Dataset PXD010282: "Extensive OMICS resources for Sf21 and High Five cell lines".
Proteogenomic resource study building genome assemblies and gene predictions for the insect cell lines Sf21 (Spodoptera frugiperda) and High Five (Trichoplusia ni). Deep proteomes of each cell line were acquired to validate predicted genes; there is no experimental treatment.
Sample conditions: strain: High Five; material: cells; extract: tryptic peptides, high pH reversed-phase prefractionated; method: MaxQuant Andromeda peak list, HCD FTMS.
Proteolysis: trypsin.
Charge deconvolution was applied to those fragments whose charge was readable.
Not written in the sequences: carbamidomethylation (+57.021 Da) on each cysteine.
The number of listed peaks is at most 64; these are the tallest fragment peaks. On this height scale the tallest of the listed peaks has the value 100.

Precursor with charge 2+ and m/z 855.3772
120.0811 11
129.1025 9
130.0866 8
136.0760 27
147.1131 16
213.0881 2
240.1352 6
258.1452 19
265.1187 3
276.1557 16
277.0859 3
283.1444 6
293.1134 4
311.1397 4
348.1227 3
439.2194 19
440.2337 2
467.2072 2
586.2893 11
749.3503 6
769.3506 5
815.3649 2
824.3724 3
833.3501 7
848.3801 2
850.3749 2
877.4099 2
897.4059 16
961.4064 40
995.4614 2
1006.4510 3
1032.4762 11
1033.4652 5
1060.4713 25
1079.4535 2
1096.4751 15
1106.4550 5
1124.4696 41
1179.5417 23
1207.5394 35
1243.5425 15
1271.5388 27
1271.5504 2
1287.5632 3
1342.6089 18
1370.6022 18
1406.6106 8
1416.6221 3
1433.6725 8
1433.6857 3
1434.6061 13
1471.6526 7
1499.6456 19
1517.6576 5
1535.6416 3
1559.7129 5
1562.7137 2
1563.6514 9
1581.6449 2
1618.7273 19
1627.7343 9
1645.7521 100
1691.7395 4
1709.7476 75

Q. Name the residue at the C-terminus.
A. The residue is lysine (K).

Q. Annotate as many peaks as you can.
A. 147.1131 = y1+ +K; 276.1557 = y2+ +E; 439.2194 = y3+ +Y; 586.2893 = y4+ +F; 749.3503 = y5+ +Y; 877.4099 = y6+ +Q; 1006.4510 = y7+ +E; 1433.6725 = y11+; 1562.7137 = y12+ +E; 277.0859 = b2+ +M[+15.9949]E; 348.1227 = b3+ +A; 833.3501 = b7+; 961.4064 = b8+ +Q; 1124.4696 = b9+ +Y; 1271.5388 = b10+ +F; 1434.6061 = b11+ +Y; 1563.6514 = b12+ +E; 129.1025 = y1-H2O+; 130.0866 = y1-NH3+; 258.1452 = y2-H2O+; 213.0881 = b2-CH4SO+; 769.3506 = b7-CH4SO+; 897.4059 = b8-CH4SO+; 1060.4713 = b9-CH4SO+; 1106.4550 = b9-H2O+; 1207.5394 = b10-CH4SO+; 1370.6022 = b11-CH4SO+; 1499.6456 = b12-CH4SO+; 1096.4751 = a9+; 1243.5425 = a10+; 1406.6106 = a11+; 1535.6416 = a12+; 1709.7476 = precursor+; 120.0811 = Imm-F; 136.0760 = Imm-Y

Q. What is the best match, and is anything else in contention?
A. M[+15.9949]EAAREEQYFYEK, almost certain